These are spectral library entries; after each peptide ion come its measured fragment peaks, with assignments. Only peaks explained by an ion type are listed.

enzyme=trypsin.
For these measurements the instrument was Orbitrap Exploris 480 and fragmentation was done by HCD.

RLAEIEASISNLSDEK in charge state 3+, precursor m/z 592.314
102.055 250 immonium E
129.103 315 y1-18
147.114 119 y1
173.129 194 internal SI-28
200.140 46 internal NL-28
201.125 79 internal SI
202.083 73 internal SN
215.140 66 internal EI-28
228.136 41 internal NL
243.135 71 internal EI
258.145 73 y2-18
276.158 100 y2
315.168 59 internal ISN
356.706 62 b6^2
373.177 46 y3-18
391.185 107 y3
392.224 60 b7^2
426.735 100 b8-18^2
435.738 69 b8^2
470.276 416 b4
478.216 249 y4
583.359 475 b5
583.815 123 b11-18^2
705.345 259 y6
712.403 737 b6
774.374 45 y7-18
783.437 332 b7
792.377 999 y7
842.483 41 a8
852.463 493 b8-18
870.473 416 b8
905.462 180 y8
955.558 58 a9
983.556 61 b9
992.495 149 y9
1063.530 127 y10
P(correct): 0.99

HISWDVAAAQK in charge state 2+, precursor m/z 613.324
101.072 58 immonium Q
110.072 611 immonium H
129.103 195 y1-18
130.087 72 y1-17
147.114 136 y1
200.104 39 internal AQ
223.157 999 a2
251.152 553 b2
257.163 64 y2-18
258.146 120 y2-17
275.174 84 y2
320.170 21 b3-18
329.183 22 y3-17
338.183 49 b3
346.210 131 y3
357.177 26 internal DVAA
369.681 23 b6^2
389.147 54 internal SWD
405.203 74 b7^2
417.248 120 y4
440.722 41 b8^2
488.283 112 y5
587.356 95 y6
604.316 34 parent-18^2
639.293 83 b5
702.383 88 y7
738.361 110 b6
809.400 128 b7
880.440 137 b8
888.465 96 y8
951.474 96 b9
958.477 50 y9-17
975.495 773 y9
1071.548 23 y10-17
1088.583 164 y10
P(correct): 0.99